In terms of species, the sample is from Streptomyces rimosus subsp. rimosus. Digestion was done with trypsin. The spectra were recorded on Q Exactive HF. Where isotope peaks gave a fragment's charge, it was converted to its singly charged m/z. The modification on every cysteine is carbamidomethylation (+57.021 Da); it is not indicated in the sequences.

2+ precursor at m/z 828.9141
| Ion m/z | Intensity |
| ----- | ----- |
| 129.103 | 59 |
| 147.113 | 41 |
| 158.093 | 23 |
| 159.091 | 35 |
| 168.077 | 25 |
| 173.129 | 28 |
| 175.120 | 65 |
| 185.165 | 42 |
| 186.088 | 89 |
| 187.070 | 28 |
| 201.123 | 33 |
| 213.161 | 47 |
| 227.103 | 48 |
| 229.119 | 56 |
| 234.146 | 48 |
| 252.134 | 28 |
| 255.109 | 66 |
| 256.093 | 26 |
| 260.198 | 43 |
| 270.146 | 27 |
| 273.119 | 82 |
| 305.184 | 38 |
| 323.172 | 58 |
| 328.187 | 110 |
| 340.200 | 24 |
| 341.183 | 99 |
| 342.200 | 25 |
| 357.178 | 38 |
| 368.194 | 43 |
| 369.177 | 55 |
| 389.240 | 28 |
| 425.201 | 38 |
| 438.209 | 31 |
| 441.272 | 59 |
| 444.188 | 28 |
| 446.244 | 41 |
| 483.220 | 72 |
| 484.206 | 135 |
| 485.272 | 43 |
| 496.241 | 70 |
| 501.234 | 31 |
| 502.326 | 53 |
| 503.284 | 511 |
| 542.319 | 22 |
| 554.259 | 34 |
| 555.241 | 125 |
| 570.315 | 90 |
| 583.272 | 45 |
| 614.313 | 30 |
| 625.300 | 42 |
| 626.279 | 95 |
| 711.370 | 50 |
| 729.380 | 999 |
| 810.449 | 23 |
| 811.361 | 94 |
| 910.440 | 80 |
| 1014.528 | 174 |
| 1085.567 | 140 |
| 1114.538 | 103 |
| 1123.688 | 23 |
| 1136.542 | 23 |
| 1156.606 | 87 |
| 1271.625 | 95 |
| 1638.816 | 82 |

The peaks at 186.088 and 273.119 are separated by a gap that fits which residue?
The separation is 87.031, consistent with serine (S) at residue mass 87.032.

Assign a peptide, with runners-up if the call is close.
  QGSIDAAWVPEPTASK, probability 99%

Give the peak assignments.
147.113: y1
234.146: y2
305.184: y3
503.284: y5
729.380: y7
1014.528: y9
1085.567: y10
1156.606: y11
1271.625: y12
186.088: b2
273.119: b3
501.234: b5
129.103: y1-H2O
485.272: y5-H2O
614.313: y6-H2O
711.370: y7-H2O
168.077: b2-H2O
255.109: b3-H2O
256.093: b3-NH3
368.194: b4-H2O
369.177: b4-NH3
483.220: b5-H2O
484.206: b5-NH3
554.259: b6-H2O
555.241: b6-NH3
625.300: b7-H2O
626.279: b7-NH3
910.440: b9-H2O
1136.542: b11-H2O
158.093: a2
173.129: internal-SI-CO
187.070: internal-DA
201.123: internal-SI
227.103: internal-PE
229.119: internal-ID
252.134: internal-PTA-H2O
270.146: internal-PTA
357.178: internal-PTAS
444.188: internal-DAAW
496.241: internal-PEPTA
583.272: internal-PEPTAS
159.091: imm. W

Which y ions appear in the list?
y1, y2, y3, y5, y7, y9, y10, y11 and y12.

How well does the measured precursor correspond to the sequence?
The calculated value is m/z 828.9150, and the resulting error is -1.1 ppm.

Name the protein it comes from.
Aliphatic sulfonates-binding protein (ssuA3, A0ABY3YWW1), residues 206 to 221.

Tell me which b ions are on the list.
b2, b3 and b5.